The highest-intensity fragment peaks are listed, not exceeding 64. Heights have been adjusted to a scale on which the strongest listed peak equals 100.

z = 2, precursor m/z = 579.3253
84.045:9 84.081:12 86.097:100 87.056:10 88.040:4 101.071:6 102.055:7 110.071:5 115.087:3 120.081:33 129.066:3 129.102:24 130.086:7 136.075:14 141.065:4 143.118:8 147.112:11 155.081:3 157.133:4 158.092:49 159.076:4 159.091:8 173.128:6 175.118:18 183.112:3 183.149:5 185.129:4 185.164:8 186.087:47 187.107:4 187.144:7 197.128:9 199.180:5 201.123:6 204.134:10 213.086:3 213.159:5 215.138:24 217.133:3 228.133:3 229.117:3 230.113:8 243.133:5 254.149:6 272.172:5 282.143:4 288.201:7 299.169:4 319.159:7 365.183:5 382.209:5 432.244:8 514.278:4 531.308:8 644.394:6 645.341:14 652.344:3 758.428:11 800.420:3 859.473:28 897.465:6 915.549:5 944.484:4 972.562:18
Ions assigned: y1 +R at 175.12, y2 +L at 288.20, y4 +GW at 531.31, y5 +N at 645.34, y6 +I at 758.43, y7 +T at 859.47, y8 +I at 972.56, b2 +(+57.02)-GA at 186.09, b3 +I at 299.17, y4-NH3 at 514.28, b4-H2O at 382.21, a1 at 87.06, a2 at 158.09, internal-AI-CO at 157.13, internal-AI at 185.13, internal-IT-CO at 187.14, internal-IT-H2O at 197.13, internal-IT at 215.14, internal-IN at 228.13, Imm-L/I at 86.10, Imm-W at 159.09
Interpretation: (+57.02)-GAITINGWLR (0.65)
Observed mass: 1156.636 Da

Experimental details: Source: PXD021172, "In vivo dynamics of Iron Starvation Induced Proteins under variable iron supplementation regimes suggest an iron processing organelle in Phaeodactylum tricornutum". Sample from Phaeodactylum tricornutum. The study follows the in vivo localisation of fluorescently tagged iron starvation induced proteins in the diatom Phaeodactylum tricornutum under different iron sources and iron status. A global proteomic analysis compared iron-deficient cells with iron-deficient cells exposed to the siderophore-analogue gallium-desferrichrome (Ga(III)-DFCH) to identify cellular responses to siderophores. Experimental condition: material: cells. The protease used was trypsin. Instrument used: Q Exactive Plus.